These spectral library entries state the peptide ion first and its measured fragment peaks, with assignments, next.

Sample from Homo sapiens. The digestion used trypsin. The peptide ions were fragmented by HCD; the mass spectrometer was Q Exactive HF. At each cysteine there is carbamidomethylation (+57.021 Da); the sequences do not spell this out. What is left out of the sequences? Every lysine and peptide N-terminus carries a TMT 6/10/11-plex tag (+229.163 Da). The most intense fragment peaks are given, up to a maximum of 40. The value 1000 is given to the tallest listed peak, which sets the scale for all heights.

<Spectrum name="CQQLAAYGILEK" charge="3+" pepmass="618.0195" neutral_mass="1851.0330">
<mzs>110.0716 119.0493 120.0810 136.0758 143.1180 173.1497 175.1190 207.1129 208.8416 230.1703 230.1766 248.1809 259.6334 268.1466 292.1293 309.6648 315.1494 323.6627 376.2756 380.2048 384.2966 390.2004 407.2270 415.7232 487.3082 504.3352 505.3183 517.3187 518.2598 535.2863 601.3510 646.3182 731.4069 731.4846 759.4023 788.5086 830.4391 901.4767 1064.5388 1121.5621</mzs>
<intensities>329 89 157 820 69 72 80 76 65 780 188 149 116 194 70 66 76 306 1000 295 95 152 63 134 130 65 700 71 268 149 142 879 91 89 447 202 565 549 79 191</intensities>
<ann>"" "" "" "imm Y" "" "" "" "" "" "intact tag" "" "" "" "" "int(AYG)" "" "" "" "y1" "" "" "b1" "" "" "y2-H2O" "" "y2" "" "b2" "" "" "b3" "a4" "y4" "b4" "y5" "b5" "b6" "b7" "b8"</ann>
</Spectrum>
Estimated probability: 0.99

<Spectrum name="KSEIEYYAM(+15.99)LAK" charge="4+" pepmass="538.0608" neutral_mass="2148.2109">
<mzs>110.0716 119.0494 120.0810 136.0757 138.0550 159.0918 173.1285 173.1497 175.1190 208.2804 229.1669 230.1702 230.1766 248.1807 375.2722 376.2757 384.2968 388.2574 402.2553 441.3179 444.7997 447.3128 458.7966 509.3210 523.3184 544.3342 560.3972 570.3600 590.8532 601.3511 604.8502 615.3727 643.4337 672.3851 686.3814 714.4407 721.9000 727.9163 729.4203 1045.6293</mzs>
<intensities>265 86 320 779 73 89 72 64 82 70 108 575 207 92 76 493 150 63 260 203 74 514 133 231 1000 75 223 120 208 61 681 264 88 143 252 238 79 65 98 103</intensities>
<ann>"" "" "" "imm Y" "" "" "" "" "" "" "" "intact tag" "" "" "" "y1" "" "" "b3++" "" "" "y2" "b4++" "" "b5++" "" "y3" "" "" "" "b6++" "" "y4-CH4SO" "" "b7++" "" "b8++" "" "" "b5"</ann>
</Spectrum>
Estimated probability: 0.99

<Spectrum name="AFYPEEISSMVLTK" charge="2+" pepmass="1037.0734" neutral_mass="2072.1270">
<mzs>120.0810 136.0758 173.1497 176.1597 186.1530 188.1597 199.1078 227.1026 230.1703 230.1757 273.2123 288.1013 301.2072 356.1451 376.2757 405.1801 420.2807 441.2345 447.2919 448.2758 469.2294 477.3235 556.2617 583.3444 590.4077 611.3392 689.4761 698.3356 809.4396 820.5167 837.4341 907.5488 938.4825 966.4775 994.5811 1079.5618 1107.6653 1235.6160 1253.6265 1462.8030</mzs>
<intensities>36 39 65 38 75 67 65 168 957 34 351 26 920 311 296 26 371 42 32 1000 91 304 28 384 251 481 104 34 35 52 102 53 52 175 93 37 29 28 25 49</intensities>
<ann>"imm F" "imm Y" "" "" "" "" "int(PE-CO)" "int(PE)" "intact tag" "" "a1" "" "b1" "int(PEE)" "y1" "int(SSMV)" "a2" "" "" "b2" "int(PEEI)" "y2" "int(PEEIS)" "a3" "y3" "b3" "y4" "" "a5" "y5" "b5" "y6" "a6" "b6" "y7" "b7" "y8" "b9-H2O" "b9" "y11"</ann>
</Spectrum>
Estimated probability: 0.99

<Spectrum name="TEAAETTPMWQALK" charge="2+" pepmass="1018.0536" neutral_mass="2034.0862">
<mzs>110.0716 138.0550 159.0917 173.1496 176.1596 186.1530 188.1596 201.1057 208.5060 229.1005 230.1702 230.1763 248.1807 287.1913 303.2226 315.1449 331.2177 376.2755 432.2653 460.2602 489.3595 503.3029 531.2977 560.3971 574.3405 602.3347 614.2747 688.4550 703.3822 731.3770 788.3996 804.4294 814.4149 832.4244 874.5353 889.4456 915.4622 933.4725 1102.6279 1161.5659</mzs>
<intensities>73 85 205 109 67 96 108 66 71 115 1000 64 71 71 118 65 237 527 161 545 260 114 463 329 70 398 65 148 122 455 73 72 120 278 126 92 180 219 245 101</intensities>
<ann>"" "" "imm W" "" "" "" "" "int(PM-CO)" "" "int(PM)" "intact tag" "" "" "" "a1" "int(WQ)" "b1" "y1" "a2" "b2" "y2" "a3" "b3" "y3" "a4" "b4" "int(PMWQA)" "y4" "a5" "b5" "" "a6" "b6-H2O" "b6" "y5" "" "b7-H2O" "b7" "y7" "b9"</ann>
</Spectrum>
Estimated probability: 0.99

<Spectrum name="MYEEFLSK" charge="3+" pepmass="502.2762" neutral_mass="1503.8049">
<mzs>115.0505 120.0810 136.0758 173.1286 173.1500 185.1273 201.1234 208.3543 208.3716 214.1187 230.1703 230.1765 233.1648 241.0818 303.1074 313.1503 321.1180 333.2153 361.2104 376.2755 447.3128 462.3045 463.3076 473.2922 496.2793 524.2742 541.3331 558.3818 576.3922 625.3220 643.3975 644.3994 652.3130 653.3168 723.4596 754.3642 781.3557 782.3594 901.4333 929.4283</mzs>
<intensities>22 1000 44 31 26 25 23 45 22 47 366 29 36 23 57 23 22 89 285 257 22 42 853 23 73 249 36 32 176 164 22 92 23 537 25 272 31 549 98 60</intensities>
<ann>"" "imm F" "imm Y" "int(LS-CO)" "" "" "int(LS)" "" "" "" "intact tag" "" "" "" "" "" "" "a1" "b1" "y1" "" "" "y2" "" "" "b2" "" "y3-H2O" "y3" "a3" "" "" "" "b3" "y4" "a4" "" "b4" "a5" "b5"</ann>
</Spectrum>
Estimated probability: 0.99